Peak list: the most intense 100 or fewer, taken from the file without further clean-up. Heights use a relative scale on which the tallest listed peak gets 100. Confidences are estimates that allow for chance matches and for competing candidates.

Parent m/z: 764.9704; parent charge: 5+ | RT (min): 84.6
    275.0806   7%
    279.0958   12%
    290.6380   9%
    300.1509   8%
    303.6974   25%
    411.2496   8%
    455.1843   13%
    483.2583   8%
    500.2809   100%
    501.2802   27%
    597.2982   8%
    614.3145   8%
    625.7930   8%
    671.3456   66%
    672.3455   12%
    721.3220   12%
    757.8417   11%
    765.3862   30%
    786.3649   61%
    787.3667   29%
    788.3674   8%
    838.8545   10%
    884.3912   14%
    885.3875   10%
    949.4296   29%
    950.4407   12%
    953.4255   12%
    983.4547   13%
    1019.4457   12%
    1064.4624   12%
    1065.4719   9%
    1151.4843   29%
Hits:
  ETNQFMEIHDKELVVLTKDTAQVSDYDGNPVER - 90%
Modified residues: none
Molecular formula: C164H258N44O59S
Calculated monoisotopic mass: 3819.8261 Da
Mass error: -2.8 ppm
Protein: Glutamine--fructose-6-phosphate aminotransferase [isomerizing] (glmS, Q8DTY0)
Location: 200-232
Protein's organism: Streptococcus mutans
Order taken from the database: E1-Q22, P30-R33
Explained peaks:
- 500.2809: y(4)+
- 671.3456: y(6)+
- 786.3649: y(7)+
- 787.3667: y(7)+ M+1
- 1151.4843: y(10)+
- 949.4296: y(8)+
- 501.2802: y(4)+ M+1
- 455.1843: b(4)-H2O+
- 672.3455: y(6)+ M+1
- 279.0958: int DY
- 1064.4624: y(9)+
- 950.4407: y(8)+ M+1
- 1065.4719: y(9)+ M+1
- 788.3674: y(7)+ M+2
- 614.3145: y(5)+
- 597.2982: y(5)-NH3+
- 483.2583: y(4)-NH3+
- 625.7930: y(11)++

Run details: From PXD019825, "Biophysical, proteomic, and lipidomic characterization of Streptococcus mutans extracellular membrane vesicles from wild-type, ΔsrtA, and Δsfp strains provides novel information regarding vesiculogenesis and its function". Organism: Streptococcus mutans serotype C. Conditions of this sample: material: cytoplasmic membrane; medium: Terleckyj defined medium; genotype: srtA deletion. Proteins were cut into peptides with trypsin. Acquisition was done on Q Exactive HF.